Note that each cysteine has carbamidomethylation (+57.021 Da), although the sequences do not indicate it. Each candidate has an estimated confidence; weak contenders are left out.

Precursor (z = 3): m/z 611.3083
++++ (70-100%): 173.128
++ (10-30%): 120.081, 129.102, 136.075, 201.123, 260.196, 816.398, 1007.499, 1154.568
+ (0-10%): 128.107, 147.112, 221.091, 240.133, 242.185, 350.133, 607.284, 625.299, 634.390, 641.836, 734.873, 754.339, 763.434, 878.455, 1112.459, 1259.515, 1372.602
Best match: SIYGEKFEDENFILK (near certain)
PTMs: none
Monoisotopic mass: 1830.9040 Da
Precursor mass error: -0.5 ppm
Intensity explained: 88%
Protein: Peptidyl-prolyl cis-trans isomerase A (PPIA, P62937)
Location: 77-91
Protein's organism: Homo sapiens
Measured neutral mass: 1830.903 Da
Order not shown by the fragments: S1-I2, G4-E5, N11-I13
Labelled peaks:
a2: 173.128
y1-H2O: 129.102
y13 2+: 816.398
y9: 1154.568
Imm-Y: 136.075
y2: 260.196
y8: 1007.499
Imm-F: 120.081
b2: 201.123
y1: 147.112
y10 2+: 641.836
y6: 763.434
y12 2+: 734.873
internal YG: 221.091
y7: 878.455
internal YGE: 350.133
y5: 634.390
y2-H2O: 242.185

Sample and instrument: Sample origin: Homo sapiens. The sample: material: cancer cell line. Protein digestion was performed with trypsin. Note that the instrument was Q Exactive Plus.